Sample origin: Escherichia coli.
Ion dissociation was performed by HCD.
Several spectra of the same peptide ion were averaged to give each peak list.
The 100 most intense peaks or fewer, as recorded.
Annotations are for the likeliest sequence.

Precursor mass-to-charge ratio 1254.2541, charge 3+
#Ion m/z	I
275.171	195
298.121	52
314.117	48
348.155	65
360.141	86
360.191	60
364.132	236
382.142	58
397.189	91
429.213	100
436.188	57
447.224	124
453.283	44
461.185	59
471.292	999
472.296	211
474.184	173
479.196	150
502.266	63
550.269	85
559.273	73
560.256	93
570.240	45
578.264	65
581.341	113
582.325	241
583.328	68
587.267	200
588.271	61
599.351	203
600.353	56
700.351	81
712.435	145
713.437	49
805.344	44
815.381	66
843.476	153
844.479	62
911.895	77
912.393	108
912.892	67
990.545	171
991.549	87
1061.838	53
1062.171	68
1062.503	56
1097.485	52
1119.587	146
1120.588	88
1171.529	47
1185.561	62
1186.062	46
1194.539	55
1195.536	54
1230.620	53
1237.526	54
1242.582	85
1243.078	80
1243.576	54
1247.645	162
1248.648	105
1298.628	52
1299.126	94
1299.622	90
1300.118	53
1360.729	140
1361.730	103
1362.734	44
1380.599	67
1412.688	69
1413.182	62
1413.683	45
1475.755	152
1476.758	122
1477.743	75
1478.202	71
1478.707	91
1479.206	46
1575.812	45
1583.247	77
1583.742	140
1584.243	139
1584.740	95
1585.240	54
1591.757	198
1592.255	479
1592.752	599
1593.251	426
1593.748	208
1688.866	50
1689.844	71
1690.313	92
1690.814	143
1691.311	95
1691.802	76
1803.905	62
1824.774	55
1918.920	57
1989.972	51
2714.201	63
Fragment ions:
y3: 275.171
y5: 471.292
y6: 599.351
y7: 712.435
y8: 843.476
y9: 990.545
y10: 1119.587
y11: 1247.645
y12: 1360.729
y13: 1475.755
y15: 1688.866
y16: 1803.905
y17: 1918.920
y18: 1989.972
y22^2+: 1185.561
y23^2+: 1242.582
y24^2+: 1299.126
y26^2+: 1412.688
y27^2+: 1478.202
y29^2+: 1592.255
y31^2+: 1690.313
b3: 382.142
b4: 479.196
b5: 578.264
y6-NH3: 582.325
y11-NH3: 1230.620
y29-H2O^2+: 1583.247
b3-H2O: 364.132
b4-H2O: 461.185
b5-H2O: 560.256
a5: 550.269
internal PMM: 360.141
internal PMMN: 474.184
internal PMMNI: 587.267
internal PMMNII: 700.351
y5 M+1: 472.296
y6-NH3 M+1: 583.328
internal PMMNI M+1: 588.271
y6 M+1: 600.353
y7 M+1: 713.437
y8 M+1: 844.479
y9 M+1: 991.549
y10 M+1: 1120.588
y22^2+ M+1: 1186.062
y23^2+ M+1: 1243.078
y23^2+ M+2: 1243.576
y11 M+1: 1248.648
y24^2+ M+1: 1299.622
y24^2+ M+2: 1300.118
y12 M+1: 1361.730
y12 M+2: 1362.734
y26^2+ M+1: 1413.182
y26^2+ M+2: 1413.683
y13 M+1: 1476.758
y13 M+2: 1477.743
y27^2+ M+1: 1478.707
y27^2+ M+2: 1479.206
y29-H2O^2+ M+1: 1583.742
y29-H2O^2+ M+2: 1584.243
y29-H2O^2+ M+3: 1584.740
y29^2+ M+1: 1592.752
y29^2+ M+2: 1593.251
y29^2+ M+3: 1593.748
y15 M+1: 1689.844
y31^2+ M+1: 1690.814
y31^2+ M+2: 1691.311
y31^2+ M+3: 1691.802
Candidate peptides:
1) YSMPVPMMNIINGGEHADN(+0.98)NVDIQEFMIQPVGAK | about even
2) YSMPVPMMNIINGGEHADNN(+0.98)VDIQEFMIQPVGAK | about even
Protein match: Enolase (eno, P0A6P9)